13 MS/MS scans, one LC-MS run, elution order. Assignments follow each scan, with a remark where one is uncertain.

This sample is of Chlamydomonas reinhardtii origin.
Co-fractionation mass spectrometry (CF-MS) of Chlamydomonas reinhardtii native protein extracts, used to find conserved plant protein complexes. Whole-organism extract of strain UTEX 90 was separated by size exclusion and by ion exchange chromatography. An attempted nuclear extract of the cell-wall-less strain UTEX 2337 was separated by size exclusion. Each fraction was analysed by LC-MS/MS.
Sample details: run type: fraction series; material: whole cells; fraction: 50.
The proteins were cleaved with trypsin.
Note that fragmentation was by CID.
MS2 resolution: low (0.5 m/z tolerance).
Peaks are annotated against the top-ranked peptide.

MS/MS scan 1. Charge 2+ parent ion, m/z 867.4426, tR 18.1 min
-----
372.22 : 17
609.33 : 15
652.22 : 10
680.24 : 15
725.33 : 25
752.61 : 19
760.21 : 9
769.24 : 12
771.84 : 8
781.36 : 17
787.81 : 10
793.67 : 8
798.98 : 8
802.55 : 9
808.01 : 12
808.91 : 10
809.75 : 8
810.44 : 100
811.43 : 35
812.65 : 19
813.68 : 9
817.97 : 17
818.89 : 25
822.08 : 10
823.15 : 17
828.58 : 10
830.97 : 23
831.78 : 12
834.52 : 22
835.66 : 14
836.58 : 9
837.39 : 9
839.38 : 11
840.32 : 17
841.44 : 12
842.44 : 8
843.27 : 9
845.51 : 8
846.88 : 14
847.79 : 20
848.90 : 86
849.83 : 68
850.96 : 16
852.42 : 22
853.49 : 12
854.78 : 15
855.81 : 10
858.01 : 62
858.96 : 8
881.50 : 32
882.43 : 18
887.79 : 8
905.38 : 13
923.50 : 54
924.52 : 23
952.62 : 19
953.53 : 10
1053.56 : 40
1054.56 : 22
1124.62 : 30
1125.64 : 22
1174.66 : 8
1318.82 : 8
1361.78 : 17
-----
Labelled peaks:
mz,ion
810.44,y8
881.50,y9
952.62,y10
1053.56,y11
1124.62,y12
1318.82,y14
752.61,y17^2
609.33,b8
680.24,b9
781.36,b10
852.42,b11
923.50,b12
905.38,b12-H2O
858.01,prec-H2O^2
811.43,y8 13C
853.49,b11 13C
882.43,y9 13C
924.52,b12 13C
953.53,y10 13C
1054.56,y11 13C
1125.64,y12 13C
Rank 1: ASAGGAGHATAAPPEVAAAR selected as M+1
Confidence in the match: probable
Order not fixed by the main ion series: A1-A3, G4-A6, G7-H8, P13-R20

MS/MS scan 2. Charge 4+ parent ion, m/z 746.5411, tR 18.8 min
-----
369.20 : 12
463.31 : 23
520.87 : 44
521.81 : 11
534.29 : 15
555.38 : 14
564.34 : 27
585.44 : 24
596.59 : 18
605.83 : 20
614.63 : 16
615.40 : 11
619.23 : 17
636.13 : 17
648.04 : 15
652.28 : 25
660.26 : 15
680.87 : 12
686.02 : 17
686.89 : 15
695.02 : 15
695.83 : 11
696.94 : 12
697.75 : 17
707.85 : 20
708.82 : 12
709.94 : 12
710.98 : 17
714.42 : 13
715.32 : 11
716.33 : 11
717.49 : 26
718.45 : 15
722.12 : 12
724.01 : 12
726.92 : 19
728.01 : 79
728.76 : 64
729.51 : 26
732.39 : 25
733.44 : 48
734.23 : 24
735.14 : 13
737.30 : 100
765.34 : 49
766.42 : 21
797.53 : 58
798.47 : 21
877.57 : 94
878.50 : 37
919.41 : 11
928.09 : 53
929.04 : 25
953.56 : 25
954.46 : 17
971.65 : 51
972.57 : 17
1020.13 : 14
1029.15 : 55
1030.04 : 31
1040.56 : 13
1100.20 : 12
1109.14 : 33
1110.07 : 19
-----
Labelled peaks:
mz,ion
717.49,y12^2
797.53,y13^2
877.57,y14^2
928.09,y15^2
971.65,y16^2
1029.15,y17^2
1109.14,y18^2
652.28,b6
765.34,b7
463.31,b8^2
1040.56,b9
520.87,b9^2
564.34,b10^2
695.02,b12^2
766.42,b7 13C
Rank 1: RHEDGGIC(+57.02)DSTC(+57.02)C(+57.02)NNTATEHAMC(+57.02)ER selected as M+2
Confidence in the match: favoured
Competing matches: RHEDGGIC(+57.02)DSTC(+57.02)C(+57.02)N(+0.98)NTATEHAMC(+57.02)ER selected as M+1 [outside chance]; RHEDGGIC(+57.02)DSTC(+57.02)C(+57.02)NN(+0.98)TATEHAMC(+57.02)ER selected as M+1 [outside chance]
The 1 Da shift has two readings: isotope or deamidation.

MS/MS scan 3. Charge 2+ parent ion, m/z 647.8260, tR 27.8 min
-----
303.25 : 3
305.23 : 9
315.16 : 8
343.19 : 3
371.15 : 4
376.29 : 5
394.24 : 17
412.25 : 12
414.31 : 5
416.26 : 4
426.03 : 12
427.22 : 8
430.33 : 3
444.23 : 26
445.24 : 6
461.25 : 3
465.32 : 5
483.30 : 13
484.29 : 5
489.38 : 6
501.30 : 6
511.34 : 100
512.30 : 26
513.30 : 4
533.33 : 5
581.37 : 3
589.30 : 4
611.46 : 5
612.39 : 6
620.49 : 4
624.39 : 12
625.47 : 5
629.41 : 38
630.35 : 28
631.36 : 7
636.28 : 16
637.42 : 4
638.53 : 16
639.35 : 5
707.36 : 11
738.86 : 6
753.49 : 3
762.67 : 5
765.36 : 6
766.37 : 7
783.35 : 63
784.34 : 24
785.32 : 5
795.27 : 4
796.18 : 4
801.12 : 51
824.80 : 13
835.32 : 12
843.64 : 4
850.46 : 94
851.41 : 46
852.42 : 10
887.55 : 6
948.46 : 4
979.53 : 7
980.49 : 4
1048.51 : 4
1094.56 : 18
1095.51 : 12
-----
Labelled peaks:
mz,ion
414.31,y4
511.34,y5
624.39,y6
753.49,y7
850.46,y8
979.53,y9
1094.56,y10
315.16,b3
444.23,b4
783.35,b7
1048.51,b10
765.36,b7-H2O
766.37,b7-NH3
416.26,a4
426.03,y8^2 or b4-H2O
638.53,prec-H2O^2
445.24,b4 13C
512.30,y5 13C
625.47,y6 13C
784.34,b7 13C
851.41,y8 13C
980.49,y9 13C
1095.51,y10 13C
Rank 1: AQDEPELPPAAR selected as M+1
Confidence in the match: secure
Order not fixed by the main ion series: A1-Q2, P9-A10, A11-R12

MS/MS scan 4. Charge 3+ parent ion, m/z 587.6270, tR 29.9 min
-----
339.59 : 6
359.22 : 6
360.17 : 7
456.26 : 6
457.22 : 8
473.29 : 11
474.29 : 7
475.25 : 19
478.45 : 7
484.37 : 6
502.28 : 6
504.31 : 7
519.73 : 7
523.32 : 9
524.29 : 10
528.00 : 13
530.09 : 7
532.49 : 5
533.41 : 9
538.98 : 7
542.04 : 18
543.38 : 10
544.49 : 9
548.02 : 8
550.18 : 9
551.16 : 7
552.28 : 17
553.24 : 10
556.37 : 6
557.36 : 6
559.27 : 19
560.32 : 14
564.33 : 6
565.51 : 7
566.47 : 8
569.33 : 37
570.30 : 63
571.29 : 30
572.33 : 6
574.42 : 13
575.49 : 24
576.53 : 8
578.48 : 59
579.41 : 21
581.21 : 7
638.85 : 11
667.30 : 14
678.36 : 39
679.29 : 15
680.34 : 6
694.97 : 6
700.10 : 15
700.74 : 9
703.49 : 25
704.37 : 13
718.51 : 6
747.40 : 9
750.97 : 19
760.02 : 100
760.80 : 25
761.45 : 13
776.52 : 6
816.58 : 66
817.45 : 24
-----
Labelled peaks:
mz,ion
678.36,y5
574.42,y9^2
638.85,y10^2
703.49,y11^2
760.02,y12^2
816.58,y13^2
484.37,b4
473.29,b8^2
542.04,b9^2
679.29,y5 13C
Rank 1: KILEEAC(+57.02)THPFC(+57.02)VR selected as M+1
Confidence in the match: secure
Order not fixed by the main ion series: A6-T8, P10-R14

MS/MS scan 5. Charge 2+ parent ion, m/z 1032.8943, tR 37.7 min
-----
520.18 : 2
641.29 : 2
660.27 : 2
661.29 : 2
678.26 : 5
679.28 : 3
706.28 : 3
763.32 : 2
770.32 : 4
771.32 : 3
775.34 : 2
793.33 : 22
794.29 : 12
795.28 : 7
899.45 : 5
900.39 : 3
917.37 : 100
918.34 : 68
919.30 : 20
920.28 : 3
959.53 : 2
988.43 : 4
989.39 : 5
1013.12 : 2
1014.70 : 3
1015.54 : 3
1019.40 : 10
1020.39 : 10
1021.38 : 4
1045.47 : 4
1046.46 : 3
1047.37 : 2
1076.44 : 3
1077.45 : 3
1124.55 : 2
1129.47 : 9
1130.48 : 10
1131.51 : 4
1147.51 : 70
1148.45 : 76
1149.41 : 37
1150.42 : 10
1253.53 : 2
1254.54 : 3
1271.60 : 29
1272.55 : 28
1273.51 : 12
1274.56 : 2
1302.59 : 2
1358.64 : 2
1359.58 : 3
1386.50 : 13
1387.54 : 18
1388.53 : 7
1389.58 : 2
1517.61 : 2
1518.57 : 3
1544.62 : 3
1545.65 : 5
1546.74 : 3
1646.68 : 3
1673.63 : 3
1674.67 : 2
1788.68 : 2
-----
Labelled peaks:
mz,ion
520.18,y5
706.28,y7
763.32,y8
917.37,y10
988.43,y11
1045.47,y12
1271.60,y14
1386.50,y15
1517.61,y16
678.26,b7
793.33,b8
1019.40,b10
1076.44,b11
1147.51,b12
1358.64,b15
1544.62,b17
899.45,y10-H2O
1253.53,y14-H2O
660.27,b7-H2O
775.34,b8-H2O
1129.47,b12-H2O
1130.48,b12-NH3
1387.54,a16
794.29,b8 13C
918.34,y10 13C
1046.46,y12 13C
1131.51,b12-NH3 13C
1272.55,y14 13C
Rank 1: MASEGAMDPEGAPGGGEGADEE selected as M+1
Confidence in the match: probable
Order not fixed by the main ion series: M1-A6, P9-E10, P13-G14, G16-E17, G18-E22

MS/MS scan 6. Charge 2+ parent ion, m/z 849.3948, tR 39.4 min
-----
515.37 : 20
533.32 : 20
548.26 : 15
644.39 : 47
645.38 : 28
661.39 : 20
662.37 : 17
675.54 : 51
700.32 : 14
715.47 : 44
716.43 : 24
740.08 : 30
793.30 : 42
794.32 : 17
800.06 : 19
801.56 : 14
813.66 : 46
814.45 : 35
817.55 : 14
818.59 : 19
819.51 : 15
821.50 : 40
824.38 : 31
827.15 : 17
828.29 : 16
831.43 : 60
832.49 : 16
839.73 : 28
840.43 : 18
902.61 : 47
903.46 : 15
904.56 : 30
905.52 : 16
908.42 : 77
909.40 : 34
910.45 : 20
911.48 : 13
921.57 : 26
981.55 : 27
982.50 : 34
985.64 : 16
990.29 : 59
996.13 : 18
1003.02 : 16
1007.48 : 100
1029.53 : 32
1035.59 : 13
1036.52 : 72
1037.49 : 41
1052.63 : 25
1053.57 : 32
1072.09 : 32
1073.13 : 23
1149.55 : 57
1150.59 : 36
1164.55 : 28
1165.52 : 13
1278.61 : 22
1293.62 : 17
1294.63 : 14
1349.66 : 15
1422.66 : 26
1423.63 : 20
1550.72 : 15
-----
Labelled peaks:
mz,ion
533.32,y4
662.37,y5
793.30,y6
908.42,y7
1036.52,y8
1149.55,y9
1278.61,y10
1349.66,y11
675.54,y11^2
740.08,y12^2
813.66,y13^2
548.26,b5
661.39,b6
904.56,b8
1035.59,b9
1164.55,b10
1293.62,b11
1422.66,b12
1550.72,b13
515.37,y4-H2O
794.32,y6 13C
905.52,b8 13C
909.40,y7 13C
1037.49,y8 13C
1150.59,y9 13C
1165.52,b10 13C
1294.63,b11 13C
1423.63,b12 13C
Rank 1: AFEAELKDMEEEQK selected as M+1
Confidence in the match: secure
Order not fixed by the main ion series: none

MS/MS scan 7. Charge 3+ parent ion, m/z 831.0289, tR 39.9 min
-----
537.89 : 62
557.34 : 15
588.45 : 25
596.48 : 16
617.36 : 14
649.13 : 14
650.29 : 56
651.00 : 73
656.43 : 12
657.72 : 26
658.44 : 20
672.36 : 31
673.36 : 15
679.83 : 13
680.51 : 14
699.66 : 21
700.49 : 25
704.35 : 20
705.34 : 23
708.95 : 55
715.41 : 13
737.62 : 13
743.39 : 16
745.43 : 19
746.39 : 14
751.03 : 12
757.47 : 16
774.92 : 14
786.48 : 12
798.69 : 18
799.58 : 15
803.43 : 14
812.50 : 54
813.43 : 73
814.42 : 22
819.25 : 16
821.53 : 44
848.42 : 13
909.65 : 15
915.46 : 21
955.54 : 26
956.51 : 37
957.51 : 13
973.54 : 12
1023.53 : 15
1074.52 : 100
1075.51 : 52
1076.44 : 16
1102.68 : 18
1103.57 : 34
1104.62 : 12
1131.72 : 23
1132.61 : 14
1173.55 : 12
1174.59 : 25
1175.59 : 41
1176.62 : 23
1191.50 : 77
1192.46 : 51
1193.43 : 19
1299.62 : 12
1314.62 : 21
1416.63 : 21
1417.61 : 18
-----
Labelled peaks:
mz,ion
848.42,y7
1074.52,y9
537.89,y9^2
1299.62,y11
650.29,y11^2
1131.72,y19^2
1191.50,b10
596.48,b10^2
1416.63,b12
708.95,b12^2
757.47,b13^2
715.41,y6-H2O
1075.51,y9 13C
1192.46,b10 13C
1417.61,b12 13C
Rank 1: DLGC(+57.02)DTQHYTPQPEDEGC(+57.02)VLR selected as M+1
Confidence in the match: probable
Order not fixed by the main ion series: D1-L2, G3-T10, P11-Q12, D15-R21

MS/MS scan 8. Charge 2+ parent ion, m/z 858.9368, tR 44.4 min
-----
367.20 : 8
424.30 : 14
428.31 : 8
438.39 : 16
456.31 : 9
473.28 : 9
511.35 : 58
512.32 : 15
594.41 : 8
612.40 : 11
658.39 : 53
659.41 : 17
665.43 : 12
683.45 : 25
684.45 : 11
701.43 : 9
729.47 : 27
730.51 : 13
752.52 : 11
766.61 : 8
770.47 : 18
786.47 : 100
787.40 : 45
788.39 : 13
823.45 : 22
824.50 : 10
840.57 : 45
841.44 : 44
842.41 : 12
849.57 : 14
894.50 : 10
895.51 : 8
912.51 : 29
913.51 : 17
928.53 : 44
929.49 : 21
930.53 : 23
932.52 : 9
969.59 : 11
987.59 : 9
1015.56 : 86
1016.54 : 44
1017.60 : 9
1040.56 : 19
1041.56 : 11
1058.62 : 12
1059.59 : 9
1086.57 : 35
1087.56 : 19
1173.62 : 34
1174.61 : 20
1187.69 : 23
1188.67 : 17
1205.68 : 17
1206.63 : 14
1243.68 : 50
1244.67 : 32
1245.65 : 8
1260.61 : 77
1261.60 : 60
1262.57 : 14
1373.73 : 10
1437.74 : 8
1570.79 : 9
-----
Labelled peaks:
mz,ion
424.30,y3
511.35,y4
658.39,y5
729.47,y6
786.47,y7
928.53,y9
1015.56,y10
1086.57,y11
1173.62,y12
1260.61,y13
1373.73,y14
766.61,y16^2
456.31,b5
701.43,b8
930.53,b11
987.59,b12
1058.62,b13
1205.68,b14
438.39,b5-H2O
612.40,b7-H2O
683.45,b8-H2O
770.47,b9-H2O
912.51,b11-H2O
969.59,b12-H2O
1040.56,b13-H2O
1187.69,b14-H2O
1437.74,b16-H2O
428.31,a5
849.57,prec-H2O^2
512.32,y4 13C
659.41,y5 13C
684.45,b8-H2O 13C
730.51,y6 13C
787.40,y7 13C
913.51,b11-H2O 13C
929.49,y9 13C
1016.54,y10 13C
1041.56,b13-H2O 13C
1059.59,b13 13C
1087.56,y11 13C
1174.61,y12 13C
1188.67,b14-H2O 13C
1206.63,b14 13C
1261.60,y13 13C
Rank 1: ALASISSASAAGAFSYNK selected as M+1
Confidence in the match: secure
Order not fixed by the main ion series: A1-L2, A3-S4, Y16-K18

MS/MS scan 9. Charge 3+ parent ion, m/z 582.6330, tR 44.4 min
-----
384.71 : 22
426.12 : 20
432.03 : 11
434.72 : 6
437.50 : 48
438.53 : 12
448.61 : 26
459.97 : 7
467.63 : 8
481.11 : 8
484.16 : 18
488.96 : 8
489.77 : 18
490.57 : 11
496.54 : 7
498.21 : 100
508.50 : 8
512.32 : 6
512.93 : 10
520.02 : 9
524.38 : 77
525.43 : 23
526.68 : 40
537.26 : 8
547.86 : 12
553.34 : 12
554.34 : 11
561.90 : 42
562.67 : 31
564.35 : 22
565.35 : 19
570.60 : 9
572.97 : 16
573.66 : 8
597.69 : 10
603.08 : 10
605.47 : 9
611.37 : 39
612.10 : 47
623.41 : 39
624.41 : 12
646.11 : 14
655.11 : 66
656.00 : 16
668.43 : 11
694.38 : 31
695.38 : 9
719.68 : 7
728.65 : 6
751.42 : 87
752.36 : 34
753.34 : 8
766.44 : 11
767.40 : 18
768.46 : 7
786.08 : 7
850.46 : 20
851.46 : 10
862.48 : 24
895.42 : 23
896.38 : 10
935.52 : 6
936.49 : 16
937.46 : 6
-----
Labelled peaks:
mz,ion
524.38,y4
623.41,y5
694.38,y6
751.42,y7
850.46,y8
489.77,y9^2
668.43,b7
767.40,b8
895.42,b9
498.21,b10^2
526.68,b11^2
561.90,b12^2
655.11,b14^2
728.65,b15^2
786.08,b16^2
488.96,b10-H2O^2
611.37,b6 or b13^2
525.43,y4 13C
624.41,y5 13C
695.38,y6 13C
752.36,y7 13C
768.46,b8 13C
851.46,y8 13C
896.38,b9 13C
Rank 1: AHLSAMGVQVGAVSFDR selected as M+1
Confidence in the match: secure
Order not fixed by the main ion series: A1-G7

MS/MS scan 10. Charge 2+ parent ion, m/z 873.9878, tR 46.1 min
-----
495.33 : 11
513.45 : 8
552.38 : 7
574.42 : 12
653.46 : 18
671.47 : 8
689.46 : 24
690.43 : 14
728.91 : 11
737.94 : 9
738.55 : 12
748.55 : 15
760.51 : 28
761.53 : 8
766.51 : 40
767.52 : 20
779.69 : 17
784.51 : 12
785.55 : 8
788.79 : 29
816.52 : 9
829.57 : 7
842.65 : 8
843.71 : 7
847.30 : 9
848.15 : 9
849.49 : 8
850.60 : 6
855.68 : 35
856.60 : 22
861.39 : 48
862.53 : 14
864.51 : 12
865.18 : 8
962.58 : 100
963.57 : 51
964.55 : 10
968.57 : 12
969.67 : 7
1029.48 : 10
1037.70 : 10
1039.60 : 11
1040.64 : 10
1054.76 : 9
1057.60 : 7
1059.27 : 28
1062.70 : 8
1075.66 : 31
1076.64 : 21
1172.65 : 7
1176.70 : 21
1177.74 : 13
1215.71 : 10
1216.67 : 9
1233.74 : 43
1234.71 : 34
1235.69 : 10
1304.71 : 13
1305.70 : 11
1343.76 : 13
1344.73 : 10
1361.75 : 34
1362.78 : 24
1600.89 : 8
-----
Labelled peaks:
mz,ion
574.42,y6
689.46,y7
760.51,y8
861.39,y9
962.58,y10
1075.66,y11
1176.70,y12
1233.74,y13
1304.71,y14
1361.75,y15
737.94,y16^2
788.79,y17^2
513.45,b6
784.51,b9
1172.65,b13
1215.71,y13-H2O
1343.76,y15-H2O
495.33,b6-H2O
552.38,b7-H2O
653.46,b8-H2O
766.51,b9-H2O
968.57,b11-H2O
1039.60,b12-H2O
864.51,prec-H2O^2
690.43,y7 13C
761.53,y8 13C
767.52,b9-H2O 13C
785.55,b9 13C
862.53,y9 13C
963.57,y10 13C
969.67,b11-H2O 13C
1076.64,y11 13C
1177.74,y12 13C
1234.71,y13 13C
1305.70,y14 13C
1362.78,y15 13C
Rank 1: AVTIGAGTITTADGSALVK selected as M+1
Confidence in the match: secure
Order not fixed by the main ion series: A1-V2, G14-K19

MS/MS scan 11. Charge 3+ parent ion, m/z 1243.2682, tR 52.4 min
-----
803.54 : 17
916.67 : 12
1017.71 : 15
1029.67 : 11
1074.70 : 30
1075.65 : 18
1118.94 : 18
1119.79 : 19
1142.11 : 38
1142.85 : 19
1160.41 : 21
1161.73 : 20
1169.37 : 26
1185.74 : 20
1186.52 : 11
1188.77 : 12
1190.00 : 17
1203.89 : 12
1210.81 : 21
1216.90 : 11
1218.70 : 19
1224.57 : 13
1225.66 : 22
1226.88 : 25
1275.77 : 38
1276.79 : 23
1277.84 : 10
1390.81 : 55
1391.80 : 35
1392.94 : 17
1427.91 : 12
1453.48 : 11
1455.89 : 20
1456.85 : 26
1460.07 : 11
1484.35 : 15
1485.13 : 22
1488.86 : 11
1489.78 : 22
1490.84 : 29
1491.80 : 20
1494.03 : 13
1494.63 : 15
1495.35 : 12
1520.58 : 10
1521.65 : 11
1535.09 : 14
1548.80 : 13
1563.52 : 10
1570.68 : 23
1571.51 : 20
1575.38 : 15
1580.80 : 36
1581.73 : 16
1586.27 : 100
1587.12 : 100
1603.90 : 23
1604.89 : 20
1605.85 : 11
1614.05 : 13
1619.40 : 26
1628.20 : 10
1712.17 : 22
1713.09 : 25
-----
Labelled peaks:
mz,ion
803.54,y8
916.67,y9
1017.71,y10
1074.70,y11
1161.73,y12
1218.70,y13
1275.77,y14
1390.81,y15
1489.78,y16
1603.90,y17
1455.89,y31^2
1484.35,y32^2
1535.09,y33^2
1570.68,y34^2
1628.20,y35^2
1712.17,y37^2
1490.84,b15
1118.94,y25^2 or b24^2
1075.65,y11 13C
1276.79,y14 13C
1391.80,y15 13C
1491.80,b15 13C
Rank 1: ATMPADATGPHVDLLGGFGGDAANVDGGSGTINSTVAGVR selected as M+2
Confidence in the match: favoured
Competing matches: ATMPADATGPHVDLLGGFGGDAAN(+0.98)VDGGSGTINSTVAGVR selected as M+1 [outside chance]
The 1 Da shift has two readings: isotope or deamidation.

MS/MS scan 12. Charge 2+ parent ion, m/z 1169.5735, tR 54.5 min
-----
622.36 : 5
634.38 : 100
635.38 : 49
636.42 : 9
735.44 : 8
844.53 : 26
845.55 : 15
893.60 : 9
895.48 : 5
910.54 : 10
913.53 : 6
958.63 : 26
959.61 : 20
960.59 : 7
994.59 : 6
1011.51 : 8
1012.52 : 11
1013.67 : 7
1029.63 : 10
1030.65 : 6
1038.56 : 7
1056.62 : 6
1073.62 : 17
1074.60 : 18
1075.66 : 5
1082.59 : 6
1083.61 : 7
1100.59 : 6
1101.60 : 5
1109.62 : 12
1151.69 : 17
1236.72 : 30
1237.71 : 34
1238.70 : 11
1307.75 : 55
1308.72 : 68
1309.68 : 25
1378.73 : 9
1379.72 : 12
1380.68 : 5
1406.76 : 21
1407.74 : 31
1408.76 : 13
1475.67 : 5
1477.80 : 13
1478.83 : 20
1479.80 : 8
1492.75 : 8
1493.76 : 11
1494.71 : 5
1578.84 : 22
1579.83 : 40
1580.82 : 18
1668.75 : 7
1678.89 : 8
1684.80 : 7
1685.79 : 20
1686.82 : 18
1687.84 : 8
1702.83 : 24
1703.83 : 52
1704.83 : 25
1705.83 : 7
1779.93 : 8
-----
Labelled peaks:
mz,ion
634.38,y6
844.53,y8
958.63,y9
1073.62,y10
1236.72,y11
1307.75,y12
1406.76,y13
1477.80,y14
1578.84,y15
1029.63,b10
1100.59,b11
1378.73,b13
1492.75,b14
1702.83,b16
1056.62,y10-NH3
913.53,b9-NH3
1011.51,b10-H2O
1012.52,b10-NH3
1082.59,b11-H2O
1083.61,b11-NH3
1475.67,b14-NH3
1684.80,b16-H2O
1685.79,b16-NH3
635.38,y6 13C
845.55,y8 13C
959.61,y9 13C
1013.67,b10-NH3 13C
1030.65,b10 13C
1101.60,b11 13C
1686.82,b16-NH3 13C
Rank 1: WNAGETVTAVAYDNPIPGFGTR selected as M+2
Confidence in the match: probable
Order not fixed by the main ion series: W1-V7, P15-I16, P17-R22

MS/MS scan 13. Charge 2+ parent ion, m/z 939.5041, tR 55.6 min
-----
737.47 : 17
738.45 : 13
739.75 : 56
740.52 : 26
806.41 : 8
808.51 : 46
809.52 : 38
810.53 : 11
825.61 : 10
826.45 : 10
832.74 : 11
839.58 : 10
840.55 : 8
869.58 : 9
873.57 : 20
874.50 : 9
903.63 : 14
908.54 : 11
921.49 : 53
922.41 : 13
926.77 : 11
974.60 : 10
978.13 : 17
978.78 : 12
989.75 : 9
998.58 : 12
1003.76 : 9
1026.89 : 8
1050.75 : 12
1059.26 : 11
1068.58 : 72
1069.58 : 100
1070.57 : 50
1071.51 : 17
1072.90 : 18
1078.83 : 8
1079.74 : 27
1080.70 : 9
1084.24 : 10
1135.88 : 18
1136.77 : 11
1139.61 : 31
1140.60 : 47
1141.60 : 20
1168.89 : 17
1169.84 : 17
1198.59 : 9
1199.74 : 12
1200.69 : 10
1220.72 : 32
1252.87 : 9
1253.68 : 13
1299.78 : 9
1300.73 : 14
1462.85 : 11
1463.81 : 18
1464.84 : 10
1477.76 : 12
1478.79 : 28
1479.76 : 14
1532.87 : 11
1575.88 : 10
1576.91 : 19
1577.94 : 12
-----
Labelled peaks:
mz,ion
869.58,y8
998.58,y9
1069.58,y10
1198.59,y11
1299.78,y12
1462.85,y13
1575.88,y14
1070.57,y10 13C
Rank 1: YHLYTEAEVQALIGRL selected as M+2
Confidence in the match: favoured